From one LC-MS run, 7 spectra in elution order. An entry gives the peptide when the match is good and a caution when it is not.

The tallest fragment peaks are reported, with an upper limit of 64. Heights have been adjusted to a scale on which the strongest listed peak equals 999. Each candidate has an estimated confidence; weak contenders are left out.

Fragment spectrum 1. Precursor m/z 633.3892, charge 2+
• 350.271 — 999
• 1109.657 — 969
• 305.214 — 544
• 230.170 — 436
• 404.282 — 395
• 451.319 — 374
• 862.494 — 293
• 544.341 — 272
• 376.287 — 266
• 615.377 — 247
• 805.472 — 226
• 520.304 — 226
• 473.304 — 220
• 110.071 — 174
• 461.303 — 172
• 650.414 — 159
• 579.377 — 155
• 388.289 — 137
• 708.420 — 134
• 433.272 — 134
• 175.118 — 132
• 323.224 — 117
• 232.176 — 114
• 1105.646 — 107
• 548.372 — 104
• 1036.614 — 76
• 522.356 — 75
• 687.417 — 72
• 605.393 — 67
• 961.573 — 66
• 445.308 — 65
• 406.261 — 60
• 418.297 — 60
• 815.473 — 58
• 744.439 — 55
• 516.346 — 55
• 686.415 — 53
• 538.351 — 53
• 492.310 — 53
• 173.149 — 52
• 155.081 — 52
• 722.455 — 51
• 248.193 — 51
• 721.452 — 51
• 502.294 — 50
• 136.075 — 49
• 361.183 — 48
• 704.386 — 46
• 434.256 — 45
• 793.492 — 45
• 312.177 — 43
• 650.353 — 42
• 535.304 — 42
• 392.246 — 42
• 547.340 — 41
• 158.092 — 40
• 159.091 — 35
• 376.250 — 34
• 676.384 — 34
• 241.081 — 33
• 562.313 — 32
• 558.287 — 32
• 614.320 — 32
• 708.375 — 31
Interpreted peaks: 451.319 y1 +K(tmtpro) | 538.351 y2 +S | 708.420 y4 +P(ox)G | 805.472 y5 +P | 862.494 y6 +G | 404.282 b1 +(tmtpro)-V | 461.303 b2 +G | 376.287 a1 | 305.214 whole tag
Candidates, best first:
1. (tmtpro)-VGPP(ox)GSK(tmtpro): 0.70
Observed mass: 1264.764 Da

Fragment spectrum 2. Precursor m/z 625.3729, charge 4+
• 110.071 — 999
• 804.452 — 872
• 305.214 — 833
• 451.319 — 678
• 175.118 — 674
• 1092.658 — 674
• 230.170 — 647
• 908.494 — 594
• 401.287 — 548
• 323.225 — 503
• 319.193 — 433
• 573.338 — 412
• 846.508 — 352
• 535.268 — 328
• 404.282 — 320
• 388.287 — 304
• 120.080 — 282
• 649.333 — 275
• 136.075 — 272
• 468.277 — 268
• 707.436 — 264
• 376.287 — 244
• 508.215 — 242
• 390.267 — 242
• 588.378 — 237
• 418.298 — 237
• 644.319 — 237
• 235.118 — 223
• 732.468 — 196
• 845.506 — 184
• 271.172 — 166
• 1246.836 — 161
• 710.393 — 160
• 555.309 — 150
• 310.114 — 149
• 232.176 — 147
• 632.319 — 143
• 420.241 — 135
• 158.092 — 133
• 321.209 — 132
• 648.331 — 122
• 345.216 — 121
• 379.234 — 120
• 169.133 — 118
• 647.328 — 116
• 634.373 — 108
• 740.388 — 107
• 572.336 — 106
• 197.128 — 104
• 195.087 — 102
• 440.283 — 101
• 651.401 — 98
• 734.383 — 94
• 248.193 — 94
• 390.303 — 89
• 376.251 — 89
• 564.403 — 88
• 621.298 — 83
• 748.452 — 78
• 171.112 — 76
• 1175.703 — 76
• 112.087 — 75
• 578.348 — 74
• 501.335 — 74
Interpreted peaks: 175.118 y1 +R | 401.287 y3 +II | 573.338 y5 +GD | 710.393 y6 +H | 908.494 y8 +PT | 418.298 b1 +(tmtpro)-L | 345.216 b3(2+) +RD | 804.452 b4 +N(deam) | 158.092 y1-NH3 | 271.172 y2-NH3 | 390.303 a1 | 310.114 internal HGD | 508.215 internal PTHGD | 621.298 internal PTHGDI | 110.071 imm(H) | 112.087 imm(R-NH3) | 305.214 whole tag
Candidates, best first:
1. (tmtpro)-LRDN(deam)GLLAK(tmtpro)PTHGDIIR: 0.80
Observed mass: 2497.462 Da

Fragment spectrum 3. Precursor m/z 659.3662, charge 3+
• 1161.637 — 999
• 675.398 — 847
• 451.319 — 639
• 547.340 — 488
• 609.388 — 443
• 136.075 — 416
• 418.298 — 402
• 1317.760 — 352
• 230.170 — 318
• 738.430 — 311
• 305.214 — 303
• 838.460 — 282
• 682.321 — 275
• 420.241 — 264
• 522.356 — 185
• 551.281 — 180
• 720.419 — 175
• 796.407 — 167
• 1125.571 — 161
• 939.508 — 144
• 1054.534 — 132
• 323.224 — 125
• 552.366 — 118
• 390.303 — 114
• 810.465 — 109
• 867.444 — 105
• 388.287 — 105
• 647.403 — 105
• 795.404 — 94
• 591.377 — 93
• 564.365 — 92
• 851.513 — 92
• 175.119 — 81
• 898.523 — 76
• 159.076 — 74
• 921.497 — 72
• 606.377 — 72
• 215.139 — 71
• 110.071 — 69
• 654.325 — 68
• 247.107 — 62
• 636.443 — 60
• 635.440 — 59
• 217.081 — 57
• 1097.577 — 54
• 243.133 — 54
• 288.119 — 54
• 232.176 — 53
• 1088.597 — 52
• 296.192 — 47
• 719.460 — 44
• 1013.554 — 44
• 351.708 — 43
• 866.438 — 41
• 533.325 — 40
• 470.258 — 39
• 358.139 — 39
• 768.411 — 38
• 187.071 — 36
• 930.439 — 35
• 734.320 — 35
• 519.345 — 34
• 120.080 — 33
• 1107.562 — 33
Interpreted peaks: 451.319 y1 +K(tmtpro) | 552.366 y2 +T | 609.388 y3 +G | 738.430 y4 +E | 851.513 y5 +I | 418.298 b1 +(tmtpro)-L | 547.340 b2 +E | 675.398 b3 +Q | 838.460 b4 +Y | 939.508 b5 +T | 1054.534 b6 +N(deam) | 1125.571 b7 +A | 591.377 y3-H2O | 296.192 y3-H2O(2+) | 720.419 y4-H2O | 921.497 b5-H2O | 1107.562 b7-H2O | 390.303 a1 | 519.345 a2 | 647.403 a3 | 810.465 a4 | 1097.577 a7 | 159.076 internal GT | 187.071 internal N(deam)A | 215.139 internal IE-CO | 217.081 internal TN(deam) | 243.133 internal IE | 288.119 internal TN(deam)A | 136.075 imm(Y) | 305.214 whole tag
Candidates, best first:
1. (tmtpro)-LEQYTN(deam)AIEGTK(tmtpro): 0.99
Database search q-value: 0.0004
Species: Mus musculus
Observed mass: 1975.077 Da

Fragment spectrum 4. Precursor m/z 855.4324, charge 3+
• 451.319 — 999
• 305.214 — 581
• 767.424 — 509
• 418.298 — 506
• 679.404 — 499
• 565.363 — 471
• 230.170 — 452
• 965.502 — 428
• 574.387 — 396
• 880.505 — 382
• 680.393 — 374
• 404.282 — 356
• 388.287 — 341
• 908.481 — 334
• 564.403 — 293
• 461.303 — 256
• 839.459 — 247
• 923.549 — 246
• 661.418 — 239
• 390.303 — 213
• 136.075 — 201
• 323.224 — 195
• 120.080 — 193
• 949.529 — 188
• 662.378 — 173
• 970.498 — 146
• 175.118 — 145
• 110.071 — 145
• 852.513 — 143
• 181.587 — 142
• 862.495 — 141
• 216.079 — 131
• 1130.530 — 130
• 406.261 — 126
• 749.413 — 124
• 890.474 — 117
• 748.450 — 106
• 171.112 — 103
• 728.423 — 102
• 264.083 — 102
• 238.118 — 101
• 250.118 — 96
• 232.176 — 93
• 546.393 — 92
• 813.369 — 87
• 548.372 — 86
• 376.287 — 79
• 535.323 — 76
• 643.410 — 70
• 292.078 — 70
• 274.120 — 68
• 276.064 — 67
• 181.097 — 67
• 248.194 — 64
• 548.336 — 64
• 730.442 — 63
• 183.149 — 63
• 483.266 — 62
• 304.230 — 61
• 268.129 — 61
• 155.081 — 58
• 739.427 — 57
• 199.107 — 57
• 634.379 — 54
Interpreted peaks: 451.319 y1 +K(tmtpro) | 564.403 y2 +L | 839.459 y4 +C(cam)D | 970.498 y5 +M | 1130.530 y6 +C(cam) | 404.282 b1 +(tmtpro)-V | 461.303 b2 +G | 574.387 b3 +I | 661.418 b4 +S | 748.450 b5 +S | 908.481 b6 +C(cam) | 965.502 b7 +G | 643.410 b4-H2O | 730.442 b5-H2O | 890.474 b6-H2O | 376.287 a1 | 546.393 a3 | 305.214 whole tag
Candidates, best first:
1. (tmtpro)-VGISSC(cam)GPTSAIC(cam)MC(cam)DLK(tmtpro): 0.99
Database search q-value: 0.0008
Species: Mus musculus
Observed mass: 2563.275 Da
Termini: one end was not made by the enzyme

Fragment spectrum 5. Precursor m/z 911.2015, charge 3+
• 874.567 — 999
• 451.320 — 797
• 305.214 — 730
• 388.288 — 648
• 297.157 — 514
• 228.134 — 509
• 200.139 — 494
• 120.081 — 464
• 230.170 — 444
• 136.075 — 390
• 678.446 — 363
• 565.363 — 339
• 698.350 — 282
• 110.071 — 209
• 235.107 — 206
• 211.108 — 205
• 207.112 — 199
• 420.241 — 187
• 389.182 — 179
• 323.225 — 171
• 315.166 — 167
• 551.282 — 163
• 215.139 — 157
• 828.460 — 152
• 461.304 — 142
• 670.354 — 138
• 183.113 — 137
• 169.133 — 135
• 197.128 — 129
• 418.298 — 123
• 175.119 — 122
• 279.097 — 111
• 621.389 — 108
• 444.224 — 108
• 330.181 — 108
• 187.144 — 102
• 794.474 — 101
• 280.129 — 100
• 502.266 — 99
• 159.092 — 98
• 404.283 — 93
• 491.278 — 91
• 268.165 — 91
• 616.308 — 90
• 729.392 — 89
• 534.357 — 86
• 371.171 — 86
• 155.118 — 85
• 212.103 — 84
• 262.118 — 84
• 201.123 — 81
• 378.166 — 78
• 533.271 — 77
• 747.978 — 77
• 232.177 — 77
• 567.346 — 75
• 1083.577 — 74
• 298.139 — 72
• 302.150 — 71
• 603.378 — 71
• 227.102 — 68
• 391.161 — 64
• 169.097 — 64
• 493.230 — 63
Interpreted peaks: 451.320 y1 +K(tmtpro) | 565.363 y2 +N | 678.446 y3 +L | 874.567 y5 +PV | 747.978 y8(2+) +STK(tmtpro) | 228.134 b2 +NL | 315.166 b3 +S | 533.271 b5 +FA | 211.108 b2-NH3 | 297.157 b3-H2O | 298.139 b3-NH3 | 444.224 b4-H2O | 616.308 b6-H2O | 729.392 b7-H2O | 200.139 a2 | 169.133 internal PV-CO | 183.113 internal LS-H2O | 187.144 internal TI-CO | 197.128 internal PV | 201.123 internal LS | 207.112 internal SF-CO | 215.139 internal TI | 235.107 internal SF | 279.097 internal YD | 378.166 internal YDV | 493.230 internal TIYD | 534.357 internal TK(tmtpro) | 603.378 internal STK(tmtpro)-H2O | 621.389 internal STK(tmtpro) | 120.081 imm(F) | 136.075 imm(Y) | 305.214 whole tag
Candidates, best first:
1. NLSFATIYDVLSTK(tmtpro)PVLNK(tmtpro): 0.90
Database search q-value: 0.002
Species: Mus musculus
Observed mass: 2730.583 Da

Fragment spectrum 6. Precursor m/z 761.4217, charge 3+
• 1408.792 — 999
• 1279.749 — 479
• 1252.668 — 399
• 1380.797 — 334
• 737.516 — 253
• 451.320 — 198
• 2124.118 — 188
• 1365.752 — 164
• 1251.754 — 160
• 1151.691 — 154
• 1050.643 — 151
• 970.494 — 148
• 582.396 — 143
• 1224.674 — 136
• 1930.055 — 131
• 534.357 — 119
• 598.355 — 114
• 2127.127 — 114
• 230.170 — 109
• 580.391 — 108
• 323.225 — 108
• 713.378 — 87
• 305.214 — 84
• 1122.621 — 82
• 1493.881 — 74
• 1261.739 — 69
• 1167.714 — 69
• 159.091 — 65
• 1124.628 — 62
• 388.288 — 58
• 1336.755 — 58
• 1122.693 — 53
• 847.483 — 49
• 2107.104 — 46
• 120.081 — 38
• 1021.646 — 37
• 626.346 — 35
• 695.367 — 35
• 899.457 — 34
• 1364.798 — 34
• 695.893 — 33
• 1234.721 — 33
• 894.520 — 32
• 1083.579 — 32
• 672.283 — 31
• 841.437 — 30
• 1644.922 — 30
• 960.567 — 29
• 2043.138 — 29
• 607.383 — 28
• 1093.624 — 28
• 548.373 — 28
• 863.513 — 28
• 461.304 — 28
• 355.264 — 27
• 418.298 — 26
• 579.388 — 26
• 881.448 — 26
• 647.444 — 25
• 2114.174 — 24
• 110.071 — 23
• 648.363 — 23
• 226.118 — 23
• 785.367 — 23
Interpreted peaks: no assignments
Candidates, best first: unknown
Observed mass: 2281.243 Da

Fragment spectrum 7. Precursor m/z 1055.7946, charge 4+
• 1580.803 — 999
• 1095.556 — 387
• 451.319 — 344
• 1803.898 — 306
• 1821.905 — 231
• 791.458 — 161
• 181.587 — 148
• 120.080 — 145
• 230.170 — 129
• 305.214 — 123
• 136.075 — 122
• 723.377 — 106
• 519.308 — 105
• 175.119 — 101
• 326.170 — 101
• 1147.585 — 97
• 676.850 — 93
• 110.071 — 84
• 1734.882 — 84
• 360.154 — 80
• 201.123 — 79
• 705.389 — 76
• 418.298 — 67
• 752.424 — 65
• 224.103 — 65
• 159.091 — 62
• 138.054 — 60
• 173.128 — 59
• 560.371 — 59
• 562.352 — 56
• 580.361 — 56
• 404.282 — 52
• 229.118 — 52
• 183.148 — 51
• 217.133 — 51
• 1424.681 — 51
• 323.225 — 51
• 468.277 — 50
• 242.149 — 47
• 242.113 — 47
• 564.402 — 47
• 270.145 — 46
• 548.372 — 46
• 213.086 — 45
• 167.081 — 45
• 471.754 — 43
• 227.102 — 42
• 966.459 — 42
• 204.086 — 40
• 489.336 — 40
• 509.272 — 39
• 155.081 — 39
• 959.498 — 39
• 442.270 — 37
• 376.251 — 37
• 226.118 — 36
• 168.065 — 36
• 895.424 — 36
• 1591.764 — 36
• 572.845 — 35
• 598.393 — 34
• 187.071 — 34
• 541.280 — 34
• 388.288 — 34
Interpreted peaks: 451.319 y1 +K(tmtpro) | 580.361 y2 +E | 791.458 y4 +PN | 468.277 b1 +(tmtpro)-Y | 1095.556 b6 | 676.850 b9(2+) +SGI | 1580.803 b11 +ID | 1734.882 b13 +PG | 1821.905 b14 +S | 562.352 y2-H2O | 1803.898 b14-H2O | 155.081 internal PG | 173.128 internal SI-CO | 201.123 internal SI | 213.086 internal PN(deam) | 224.103 internal PGS-H2O | 226.118 internal QP | 229.118 internal ID | 242.113 internal PGS | 242.149 internal LQ | 326.170 internal IDP | 360.154 internal PFD | 120.080 imm(F) | 136.075 imm(Y) | 305.214 whole tag
Candidates, best first:
1. (tmtpro)-YC(cam)VRPN(deam)SGIIDPGSIVTVSVMLQPFDYDPNEK(tmtpro): 0.85
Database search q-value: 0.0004
Species: Mus musculus
Observed mass: 4219.149 Da

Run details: The sample was taken from Mus musculus. The proteins were cleaved with trypsin. Mass spectrometer: Orbitrap Fusion Lumos.